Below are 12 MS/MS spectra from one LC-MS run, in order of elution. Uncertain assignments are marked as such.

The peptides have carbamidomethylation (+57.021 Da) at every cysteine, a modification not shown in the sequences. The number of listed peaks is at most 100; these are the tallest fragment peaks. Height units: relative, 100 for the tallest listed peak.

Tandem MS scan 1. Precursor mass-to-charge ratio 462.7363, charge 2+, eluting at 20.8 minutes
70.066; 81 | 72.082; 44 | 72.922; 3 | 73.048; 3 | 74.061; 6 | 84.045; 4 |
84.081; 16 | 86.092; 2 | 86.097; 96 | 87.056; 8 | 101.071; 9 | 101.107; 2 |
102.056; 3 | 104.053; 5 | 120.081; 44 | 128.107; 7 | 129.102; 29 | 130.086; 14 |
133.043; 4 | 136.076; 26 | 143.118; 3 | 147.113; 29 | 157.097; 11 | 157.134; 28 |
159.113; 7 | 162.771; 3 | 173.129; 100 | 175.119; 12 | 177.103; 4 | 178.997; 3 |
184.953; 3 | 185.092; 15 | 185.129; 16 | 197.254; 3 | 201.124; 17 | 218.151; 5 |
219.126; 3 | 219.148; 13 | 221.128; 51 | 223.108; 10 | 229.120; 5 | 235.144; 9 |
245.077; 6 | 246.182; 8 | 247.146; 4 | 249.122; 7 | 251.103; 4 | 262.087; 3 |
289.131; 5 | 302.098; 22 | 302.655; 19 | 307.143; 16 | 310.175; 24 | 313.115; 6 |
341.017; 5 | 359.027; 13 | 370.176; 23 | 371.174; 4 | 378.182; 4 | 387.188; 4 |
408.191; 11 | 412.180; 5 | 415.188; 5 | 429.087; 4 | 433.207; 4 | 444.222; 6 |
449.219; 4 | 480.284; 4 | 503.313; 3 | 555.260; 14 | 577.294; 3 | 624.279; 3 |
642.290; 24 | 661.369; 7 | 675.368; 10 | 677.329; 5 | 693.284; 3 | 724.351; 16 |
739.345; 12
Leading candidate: LAPSFTCK with an M+1 precursor (very likely)
Modifications: only the fixed ones; Explained intensity: 44%; Neutral mass: 923.458 Da (M+1 peak); Residues the ladder does not order: L1-A2
Fragment matches: 147.113 y1 | 307.143 y2 | 408.191 y3 | 555.260 y4 | 642.290 y5 | 739.345 y6 | 370.176 y6^2+ | 185.129 b2 | 129.102 y1-H2O | 130.086 y1-NH3 | 289.131 y2-H2O | 624.279 y5-H2O | 157.134 a2 | 433.207 int PSFT | 70.066 immonium P | 74.061 immonium T | 84.081 immonium K-NH3 | 86.097 immonium L/I | 101.107 immonium K | 120.081 immonium F | 133.043 immonium C(cam)

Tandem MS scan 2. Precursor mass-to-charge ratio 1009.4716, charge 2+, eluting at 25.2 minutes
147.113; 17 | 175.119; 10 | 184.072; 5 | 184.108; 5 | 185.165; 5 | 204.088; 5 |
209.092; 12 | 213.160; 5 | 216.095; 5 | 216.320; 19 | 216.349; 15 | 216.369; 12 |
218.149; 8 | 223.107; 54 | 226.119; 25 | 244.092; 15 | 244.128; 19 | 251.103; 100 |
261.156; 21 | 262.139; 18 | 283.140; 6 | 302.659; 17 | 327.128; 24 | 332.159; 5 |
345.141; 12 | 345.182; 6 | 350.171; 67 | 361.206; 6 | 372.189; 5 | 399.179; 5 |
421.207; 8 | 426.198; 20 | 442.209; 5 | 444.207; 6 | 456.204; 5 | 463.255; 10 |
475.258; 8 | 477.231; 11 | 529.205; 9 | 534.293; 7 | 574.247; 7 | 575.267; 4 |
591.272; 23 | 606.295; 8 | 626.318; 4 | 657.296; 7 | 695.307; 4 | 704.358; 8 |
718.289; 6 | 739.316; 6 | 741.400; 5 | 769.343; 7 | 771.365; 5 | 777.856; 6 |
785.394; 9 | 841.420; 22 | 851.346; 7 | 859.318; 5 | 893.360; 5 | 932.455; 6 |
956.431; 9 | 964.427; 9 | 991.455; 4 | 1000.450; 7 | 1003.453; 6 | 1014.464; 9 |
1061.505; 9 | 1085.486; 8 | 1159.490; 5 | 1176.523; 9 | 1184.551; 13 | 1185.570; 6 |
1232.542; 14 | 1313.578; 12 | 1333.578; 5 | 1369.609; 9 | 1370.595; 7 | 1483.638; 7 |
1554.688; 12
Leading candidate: SYVIANHFEDHINSENK with an M+1 precursor (very likely)
Modifications: none; Explained intensity: 60%; Neutral mass: 2016.929 Da (M+1 peak); Residues the ladder does not order: S1-Y2, S14-E15
Fragment matches: 147.113 y1 | 261.156 y2 | 477.231 y4 | 591.272 y5 | 704.358 y6 | 841.420 y7 | 956.431 y8 | 1085.486 y9 | 1232.542 y10 | 1369.609 y11 | 1483.638 y12 | 1554.688 y13 | 777.856 y13^2+ | 251.103 b2 | 350.171 b3 | 463.255 b4 | 534.293 b5 | 785.394 b7 | 932.455 b8 | 1061.505 b9 | 1176.523 b10 | 1313.578 b11 | 657.296 b11^2+ | 244.128 y2-NH3 | 372.189 y3-H2O | 574.247 y5-NH3 | 769.343 y13-NH3^2+ | 332.159 b3-H2O | 1159.490 b10-NH3 | 223.107 a2 | 1000.450 parent-NH3^2+ | 185.165 int VI-CO | 213.160 int VI | 244.092 int EN | 399.179 int NHF | 444.207 int INSE | 529.205 int HFED

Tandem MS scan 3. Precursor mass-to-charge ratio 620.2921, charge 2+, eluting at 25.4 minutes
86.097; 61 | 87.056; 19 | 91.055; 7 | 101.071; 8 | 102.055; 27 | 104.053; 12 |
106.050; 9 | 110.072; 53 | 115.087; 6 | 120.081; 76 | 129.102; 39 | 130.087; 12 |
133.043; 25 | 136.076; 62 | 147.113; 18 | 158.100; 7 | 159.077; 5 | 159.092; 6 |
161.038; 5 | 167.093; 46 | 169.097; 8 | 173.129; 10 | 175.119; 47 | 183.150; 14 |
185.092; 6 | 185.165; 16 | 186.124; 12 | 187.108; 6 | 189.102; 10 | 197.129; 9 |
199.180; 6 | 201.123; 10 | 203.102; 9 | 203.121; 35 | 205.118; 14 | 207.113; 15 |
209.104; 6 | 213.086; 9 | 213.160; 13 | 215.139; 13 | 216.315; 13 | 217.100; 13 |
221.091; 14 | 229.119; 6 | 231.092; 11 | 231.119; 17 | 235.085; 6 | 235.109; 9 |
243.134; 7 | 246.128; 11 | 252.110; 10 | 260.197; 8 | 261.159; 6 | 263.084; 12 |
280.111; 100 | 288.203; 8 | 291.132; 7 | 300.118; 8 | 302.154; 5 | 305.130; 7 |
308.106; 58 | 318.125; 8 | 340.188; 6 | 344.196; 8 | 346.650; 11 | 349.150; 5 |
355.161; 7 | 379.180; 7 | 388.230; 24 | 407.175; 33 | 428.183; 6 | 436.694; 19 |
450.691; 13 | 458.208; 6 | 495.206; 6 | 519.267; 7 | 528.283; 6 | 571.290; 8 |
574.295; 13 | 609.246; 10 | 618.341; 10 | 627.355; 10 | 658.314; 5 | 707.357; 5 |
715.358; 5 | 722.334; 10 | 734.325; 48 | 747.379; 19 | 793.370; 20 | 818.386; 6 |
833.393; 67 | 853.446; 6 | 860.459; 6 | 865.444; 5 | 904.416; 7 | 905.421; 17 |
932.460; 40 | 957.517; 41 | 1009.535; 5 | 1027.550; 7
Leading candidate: unassigned
Neutral mass: 1238.570 Da

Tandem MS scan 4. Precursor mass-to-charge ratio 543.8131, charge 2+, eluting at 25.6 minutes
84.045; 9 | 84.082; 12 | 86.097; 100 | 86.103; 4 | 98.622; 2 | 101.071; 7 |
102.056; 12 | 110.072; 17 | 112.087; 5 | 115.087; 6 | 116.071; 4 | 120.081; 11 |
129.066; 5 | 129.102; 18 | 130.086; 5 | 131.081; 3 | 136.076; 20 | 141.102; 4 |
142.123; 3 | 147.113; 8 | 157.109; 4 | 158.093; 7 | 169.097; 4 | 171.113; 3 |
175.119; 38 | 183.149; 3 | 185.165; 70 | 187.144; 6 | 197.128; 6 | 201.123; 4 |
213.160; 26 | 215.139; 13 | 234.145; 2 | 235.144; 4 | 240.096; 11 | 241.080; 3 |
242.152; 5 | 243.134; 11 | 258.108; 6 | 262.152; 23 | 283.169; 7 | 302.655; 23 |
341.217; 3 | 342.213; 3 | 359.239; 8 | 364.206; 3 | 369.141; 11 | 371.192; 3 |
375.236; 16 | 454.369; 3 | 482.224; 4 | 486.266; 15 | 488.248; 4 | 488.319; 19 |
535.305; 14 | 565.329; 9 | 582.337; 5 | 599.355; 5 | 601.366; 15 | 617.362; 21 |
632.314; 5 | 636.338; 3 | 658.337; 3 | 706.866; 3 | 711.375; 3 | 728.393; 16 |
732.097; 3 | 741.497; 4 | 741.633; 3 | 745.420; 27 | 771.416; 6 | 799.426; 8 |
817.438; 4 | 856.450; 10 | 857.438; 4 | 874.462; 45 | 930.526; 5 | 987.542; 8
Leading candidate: VLEQELISR (near certain)
Modifications: none; Explained intensity: 61%; Neutral mass: 1085.612 Da; Residues the ladder does not order: none
Fragment matches: 175.119 y1 | 262.152 y2 | 375.236 y3 | 488.319 y4 | 617.362 y5 | 745.420 y6 | 874.462 y7 | 987.542 y8 | 213.160 b2 | 157.109 y1-H2O | 158.093 y1-NH3 | 599.355 y5-H2O | 728.393 y6-NH3 | 364.206 y6-H2O^2+ | 856.450 y7-H2O | 857.438 y7-NH3 | 185.165 a2 | 201.123 int IS | 215.139 int LE-CO | 240.096 int EQ-H2O | 243.134 int LE | 258.108 int EQ | 371.192 int LEQ | 84.045 immonium E-H2O | 86.097 immonium L/I | 101.071 immonium Q | 102.056 immonium E | 112.087 immonium R-NH3

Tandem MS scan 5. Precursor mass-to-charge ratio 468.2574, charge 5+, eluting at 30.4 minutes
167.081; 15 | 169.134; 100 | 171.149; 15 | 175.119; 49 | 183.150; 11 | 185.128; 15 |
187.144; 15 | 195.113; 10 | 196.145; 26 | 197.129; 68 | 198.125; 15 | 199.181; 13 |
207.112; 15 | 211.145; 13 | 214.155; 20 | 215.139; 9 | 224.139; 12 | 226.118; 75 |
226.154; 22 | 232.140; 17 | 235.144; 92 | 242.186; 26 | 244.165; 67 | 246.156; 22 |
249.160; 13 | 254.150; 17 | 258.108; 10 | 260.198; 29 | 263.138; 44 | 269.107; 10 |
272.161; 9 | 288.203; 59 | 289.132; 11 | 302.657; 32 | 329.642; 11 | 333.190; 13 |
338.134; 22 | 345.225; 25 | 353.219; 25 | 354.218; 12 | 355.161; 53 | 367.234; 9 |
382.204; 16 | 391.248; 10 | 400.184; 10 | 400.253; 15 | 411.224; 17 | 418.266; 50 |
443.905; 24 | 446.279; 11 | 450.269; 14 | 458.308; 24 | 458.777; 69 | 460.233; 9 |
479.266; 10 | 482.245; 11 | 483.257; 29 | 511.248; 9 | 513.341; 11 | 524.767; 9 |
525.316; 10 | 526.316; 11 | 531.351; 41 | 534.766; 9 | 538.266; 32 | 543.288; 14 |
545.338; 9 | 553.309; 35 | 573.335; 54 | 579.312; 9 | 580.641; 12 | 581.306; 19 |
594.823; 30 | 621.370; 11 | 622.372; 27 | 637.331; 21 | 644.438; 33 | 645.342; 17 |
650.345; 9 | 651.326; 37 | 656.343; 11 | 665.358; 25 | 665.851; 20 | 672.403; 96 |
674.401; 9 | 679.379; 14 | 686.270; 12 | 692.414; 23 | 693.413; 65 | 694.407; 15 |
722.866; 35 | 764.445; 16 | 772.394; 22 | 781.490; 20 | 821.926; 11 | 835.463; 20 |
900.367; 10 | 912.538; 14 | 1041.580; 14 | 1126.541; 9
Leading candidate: no confident match
Neutral mass: 2336.251 Da

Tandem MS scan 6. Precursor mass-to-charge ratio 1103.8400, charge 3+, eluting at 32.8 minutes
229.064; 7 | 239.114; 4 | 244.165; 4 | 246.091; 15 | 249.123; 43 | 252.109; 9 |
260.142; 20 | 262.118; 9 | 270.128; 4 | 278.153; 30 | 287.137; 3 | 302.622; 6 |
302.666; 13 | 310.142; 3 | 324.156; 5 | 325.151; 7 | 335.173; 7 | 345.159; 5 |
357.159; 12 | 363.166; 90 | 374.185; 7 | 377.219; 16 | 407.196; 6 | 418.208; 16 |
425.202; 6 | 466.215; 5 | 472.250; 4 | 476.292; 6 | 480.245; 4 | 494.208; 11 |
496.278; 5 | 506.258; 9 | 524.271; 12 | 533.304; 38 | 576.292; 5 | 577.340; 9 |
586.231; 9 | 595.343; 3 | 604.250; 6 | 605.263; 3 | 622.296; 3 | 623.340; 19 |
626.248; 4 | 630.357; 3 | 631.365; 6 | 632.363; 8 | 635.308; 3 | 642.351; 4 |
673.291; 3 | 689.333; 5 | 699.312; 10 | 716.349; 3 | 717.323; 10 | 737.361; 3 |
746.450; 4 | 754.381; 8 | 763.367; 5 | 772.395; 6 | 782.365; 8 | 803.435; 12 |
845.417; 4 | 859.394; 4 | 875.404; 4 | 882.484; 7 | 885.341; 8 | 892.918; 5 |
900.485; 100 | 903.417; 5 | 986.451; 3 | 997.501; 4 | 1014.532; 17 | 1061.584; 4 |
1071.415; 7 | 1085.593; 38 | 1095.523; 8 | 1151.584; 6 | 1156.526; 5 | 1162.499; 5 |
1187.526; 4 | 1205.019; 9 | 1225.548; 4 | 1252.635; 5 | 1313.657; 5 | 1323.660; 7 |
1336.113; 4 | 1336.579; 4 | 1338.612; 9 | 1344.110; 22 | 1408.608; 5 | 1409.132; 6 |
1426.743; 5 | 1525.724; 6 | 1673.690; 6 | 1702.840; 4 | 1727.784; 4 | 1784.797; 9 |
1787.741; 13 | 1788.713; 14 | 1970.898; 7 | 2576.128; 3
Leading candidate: unknown
Neutral mass: 3308.498 Da

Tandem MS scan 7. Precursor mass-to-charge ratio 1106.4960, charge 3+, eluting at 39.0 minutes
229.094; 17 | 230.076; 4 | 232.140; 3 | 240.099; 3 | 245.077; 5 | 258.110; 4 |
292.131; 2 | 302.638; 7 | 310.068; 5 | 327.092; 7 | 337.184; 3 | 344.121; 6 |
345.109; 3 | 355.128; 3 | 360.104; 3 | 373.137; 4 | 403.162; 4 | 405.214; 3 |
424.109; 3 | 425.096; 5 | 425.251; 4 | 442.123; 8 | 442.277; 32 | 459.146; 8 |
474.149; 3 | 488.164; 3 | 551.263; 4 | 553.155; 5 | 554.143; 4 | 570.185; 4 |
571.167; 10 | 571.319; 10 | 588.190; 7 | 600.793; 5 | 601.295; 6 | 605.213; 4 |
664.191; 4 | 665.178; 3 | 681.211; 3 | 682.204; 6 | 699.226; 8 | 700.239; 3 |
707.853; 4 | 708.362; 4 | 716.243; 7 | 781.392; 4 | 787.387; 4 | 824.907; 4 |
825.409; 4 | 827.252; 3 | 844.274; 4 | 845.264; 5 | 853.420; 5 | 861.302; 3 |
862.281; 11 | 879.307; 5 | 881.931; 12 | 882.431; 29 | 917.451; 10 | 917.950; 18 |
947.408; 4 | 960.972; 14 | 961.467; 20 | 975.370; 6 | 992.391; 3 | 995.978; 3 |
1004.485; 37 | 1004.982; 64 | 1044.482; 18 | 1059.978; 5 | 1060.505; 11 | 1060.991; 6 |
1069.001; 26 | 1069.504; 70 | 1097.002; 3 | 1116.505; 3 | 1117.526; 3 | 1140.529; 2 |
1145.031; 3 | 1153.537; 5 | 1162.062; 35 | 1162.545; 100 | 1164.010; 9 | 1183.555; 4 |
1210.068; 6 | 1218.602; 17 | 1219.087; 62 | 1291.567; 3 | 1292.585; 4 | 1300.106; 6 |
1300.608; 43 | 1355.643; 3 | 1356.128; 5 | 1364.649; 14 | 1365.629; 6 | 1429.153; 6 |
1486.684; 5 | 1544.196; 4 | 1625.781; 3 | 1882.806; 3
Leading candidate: none found
Neutral mass: 3316.466 Da

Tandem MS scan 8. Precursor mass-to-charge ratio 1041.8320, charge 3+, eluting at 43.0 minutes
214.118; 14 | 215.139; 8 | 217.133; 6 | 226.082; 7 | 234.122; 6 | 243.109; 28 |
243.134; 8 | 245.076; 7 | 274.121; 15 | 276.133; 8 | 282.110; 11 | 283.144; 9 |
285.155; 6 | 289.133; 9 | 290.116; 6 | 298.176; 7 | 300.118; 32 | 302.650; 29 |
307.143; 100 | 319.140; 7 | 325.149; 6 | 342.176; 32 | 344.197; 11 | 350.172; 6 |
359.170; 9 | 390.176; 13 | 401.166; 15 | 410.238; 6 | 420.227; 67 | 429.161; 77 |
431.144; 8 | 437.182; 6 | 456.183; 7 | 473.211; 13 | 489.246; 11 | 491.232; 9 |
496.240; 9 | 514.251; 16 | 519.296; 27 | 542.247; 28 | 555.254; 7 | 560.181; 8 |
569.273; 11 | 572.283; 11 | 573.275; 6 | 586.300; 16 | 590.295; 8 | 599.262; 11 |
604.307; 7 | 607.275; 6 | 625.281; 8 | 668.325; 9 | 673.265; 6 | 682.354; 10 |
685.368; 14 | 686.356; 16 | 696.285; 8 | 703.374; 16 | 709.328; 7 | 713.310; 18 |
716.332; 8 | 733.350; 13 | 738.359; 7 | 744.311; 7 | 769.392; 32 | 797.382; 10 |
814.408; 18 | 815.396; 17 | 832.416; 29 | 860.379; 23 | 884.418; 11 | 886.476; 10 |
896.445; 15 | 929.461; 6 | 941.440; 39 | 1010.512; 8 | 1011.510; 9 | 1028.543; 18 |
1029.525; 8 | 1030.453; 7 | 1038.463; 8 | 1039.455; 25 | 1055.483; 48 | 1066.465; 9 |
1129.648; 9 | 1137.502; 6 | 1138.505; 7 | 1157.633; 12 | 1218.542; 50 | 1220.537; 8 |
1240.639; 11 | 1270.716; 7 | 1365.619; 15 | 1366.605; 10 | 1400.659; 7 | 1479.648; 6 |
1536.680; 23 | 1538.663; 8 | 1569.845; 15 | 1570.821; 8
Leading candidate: no peptide assigned
Neutral mass: 3122.474 Da

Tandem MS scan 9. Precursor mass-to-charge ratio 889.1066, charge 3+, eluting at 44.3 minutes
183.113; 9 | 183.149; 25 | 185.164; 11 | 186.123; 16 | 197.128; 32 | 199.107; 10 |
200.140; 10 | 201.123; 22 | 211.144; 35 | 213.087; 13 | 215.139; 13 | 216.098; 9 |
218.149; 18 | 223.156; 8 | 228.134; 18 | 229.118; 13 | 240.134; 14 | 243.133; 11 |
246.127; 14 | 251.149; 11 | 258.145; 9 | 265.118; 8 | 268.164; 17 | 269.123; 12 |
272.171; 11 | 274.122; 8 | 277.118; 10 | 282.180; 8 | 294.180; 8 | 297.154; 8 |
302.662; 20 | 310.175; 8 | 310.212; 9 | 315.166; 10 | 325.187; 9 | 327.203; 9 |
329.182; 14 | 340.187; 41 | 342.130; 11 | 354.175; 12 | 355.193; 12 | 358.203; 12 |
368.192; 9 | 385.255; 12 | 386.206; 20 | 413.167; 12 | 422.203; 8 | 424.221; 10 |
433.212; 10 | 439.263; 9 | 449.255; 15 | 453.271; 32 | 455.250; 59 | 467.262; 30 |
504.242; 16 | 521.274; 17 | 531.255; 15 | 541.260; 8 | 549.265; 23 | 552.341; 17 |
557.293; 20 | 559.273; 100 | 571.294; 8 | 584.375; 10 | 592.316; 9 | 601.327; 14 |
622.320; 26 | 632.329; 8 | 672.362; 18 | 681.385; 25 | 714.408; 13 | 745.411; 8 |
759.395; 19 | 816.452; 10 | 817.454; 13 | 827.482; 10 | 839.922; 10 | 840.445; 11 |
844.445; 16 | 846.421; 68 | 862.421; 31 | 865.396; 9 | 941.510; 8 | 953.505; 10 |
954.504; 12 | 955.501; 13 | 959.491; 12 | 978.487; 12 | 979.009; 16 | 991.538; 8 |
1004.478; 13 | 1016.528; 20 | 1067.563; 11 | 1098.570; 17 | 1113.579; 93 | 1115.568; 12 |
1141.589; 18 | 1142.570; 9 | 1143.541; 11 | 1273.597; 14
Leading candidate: none found
Neutral mass: 2664.298 Da

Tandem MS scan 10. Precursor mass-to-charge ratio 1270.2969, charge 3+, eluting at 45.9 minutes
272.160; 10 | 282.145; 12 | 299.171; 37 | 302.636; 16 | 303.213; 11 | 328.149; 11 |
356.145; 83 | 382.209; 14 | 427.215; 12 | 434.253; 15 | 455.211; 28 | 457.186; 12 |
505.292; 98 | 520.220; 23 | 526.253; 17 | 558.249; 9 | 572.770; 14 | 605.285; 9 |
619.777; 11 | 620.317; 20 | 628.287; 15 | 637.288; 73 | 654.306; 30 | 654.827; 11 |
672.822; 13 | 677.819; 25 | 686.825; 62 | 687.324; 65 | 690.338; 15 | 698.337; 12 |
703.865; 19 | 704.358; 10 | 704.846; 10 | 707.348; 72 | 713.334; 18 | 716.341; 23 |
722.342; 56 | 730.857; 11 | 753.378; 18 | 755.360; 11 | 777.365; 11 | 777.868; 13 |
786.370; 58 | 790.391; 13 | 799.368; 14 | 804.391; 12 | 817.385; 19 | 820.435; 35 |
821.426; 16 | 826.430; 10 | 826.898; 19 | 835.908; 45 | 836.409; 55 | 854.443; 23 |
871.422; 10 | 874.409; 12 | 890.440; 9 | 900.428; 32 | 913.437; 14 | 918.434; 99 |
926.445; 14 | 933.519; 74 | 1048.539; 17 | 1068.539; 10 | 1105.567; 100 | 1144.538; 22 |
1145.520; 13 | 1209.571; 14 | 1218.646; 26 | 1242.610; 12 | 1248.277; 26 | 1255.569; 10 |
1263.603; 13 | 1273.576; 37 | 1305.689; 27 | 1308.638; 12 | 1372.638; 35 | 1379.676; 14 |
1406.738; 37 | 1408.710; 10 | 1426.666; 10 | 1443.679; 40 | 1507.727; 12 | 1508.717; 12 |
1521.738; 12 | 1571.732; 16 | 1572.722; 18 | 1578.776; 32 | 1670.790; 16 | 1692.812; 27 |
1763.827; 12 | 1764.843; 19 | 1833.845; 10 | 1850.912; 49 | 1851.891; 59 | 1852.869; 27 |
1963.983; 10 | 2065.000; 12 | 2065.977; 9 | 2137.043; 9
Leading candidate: unassigned
Neutral mass: 3807.869 Da

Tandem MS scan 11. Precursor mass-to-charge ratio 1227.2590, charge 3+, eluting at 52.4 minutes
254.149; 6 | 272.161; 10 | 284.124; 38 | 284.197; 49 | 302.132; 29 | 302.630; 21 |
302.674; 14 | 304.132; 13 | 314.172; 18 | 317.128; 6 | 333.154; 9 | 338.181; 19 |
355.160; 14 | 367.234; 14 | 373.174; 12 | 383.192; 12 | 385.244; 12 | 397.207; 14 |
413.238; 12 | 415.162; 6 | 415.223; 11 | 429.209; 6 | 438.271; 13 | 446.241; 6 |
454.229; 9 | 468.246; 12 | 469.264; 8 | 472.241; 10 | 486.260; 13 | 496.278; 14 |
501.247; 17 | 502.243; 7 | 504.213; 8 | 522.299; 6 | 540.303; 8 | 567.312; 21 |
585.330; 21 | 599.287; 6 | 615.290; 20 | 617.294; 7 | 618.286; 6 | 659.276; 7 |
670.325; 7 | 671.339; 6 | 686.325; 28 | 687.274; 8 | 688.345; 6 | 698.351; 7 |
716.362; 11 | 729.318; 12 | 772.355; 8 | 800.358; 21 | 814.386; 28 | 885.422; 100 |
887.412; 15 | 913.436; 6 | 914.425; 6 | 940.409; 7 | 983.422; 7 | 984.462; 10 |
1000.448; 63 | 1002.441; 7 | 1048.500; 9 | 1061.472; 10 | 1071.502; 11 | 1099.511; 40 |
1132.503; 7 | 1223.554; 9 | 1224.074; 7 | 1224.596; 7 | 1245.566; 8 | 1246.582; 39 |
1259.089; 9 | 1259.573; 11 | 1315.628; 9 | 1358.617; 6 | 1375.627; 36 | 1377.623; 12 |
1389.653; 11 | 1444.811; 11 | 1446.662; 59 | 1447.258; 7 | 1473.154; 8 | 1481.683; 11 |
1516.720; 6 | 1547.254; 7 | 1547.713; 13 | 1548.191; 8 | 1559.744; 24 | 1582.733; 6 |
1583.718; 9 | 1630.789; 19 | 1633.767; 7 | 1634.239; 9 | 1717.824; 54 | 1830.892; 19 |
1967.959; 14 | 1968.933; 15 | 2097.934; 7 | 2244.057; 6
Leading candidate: no confident match
Neutral mass: 3678.755 Da

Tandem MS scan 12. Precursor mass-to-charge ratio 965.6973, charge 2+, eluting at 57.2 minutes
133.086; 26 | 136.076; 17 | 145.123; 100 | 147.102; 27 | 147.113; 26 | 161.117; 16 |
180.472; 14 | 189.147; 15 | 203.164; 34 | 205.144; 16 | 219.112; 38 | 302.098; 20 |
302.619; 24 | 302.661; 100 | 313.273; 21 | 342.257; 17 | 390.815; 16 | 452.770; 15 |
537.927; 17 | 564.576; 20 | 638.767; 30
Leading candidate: not identified
Neutral mass: 1929.380 Da

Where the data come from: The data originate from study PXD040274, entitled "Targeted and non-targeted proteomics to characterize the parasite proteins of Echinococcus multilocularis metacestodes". Source organism: Echinococcus multilocularis. The study characterises the proteome of in vitro grown Echinococcus multilocularis metacestodes, comparing vesicle tissue, vesicle fluid and conditioned culture medium, plus vesicle fluid from infected mice, and uses targeted proteomics to follow uptake of HA-tagged antigen B subunits. Conditions of this sample: material: metacestode vesicle tissue; method: nanoLC C18, Q Exactive, data-dependent label-free. For digestion, trypsin was used. The spectra were recorded with HCD fragmentation.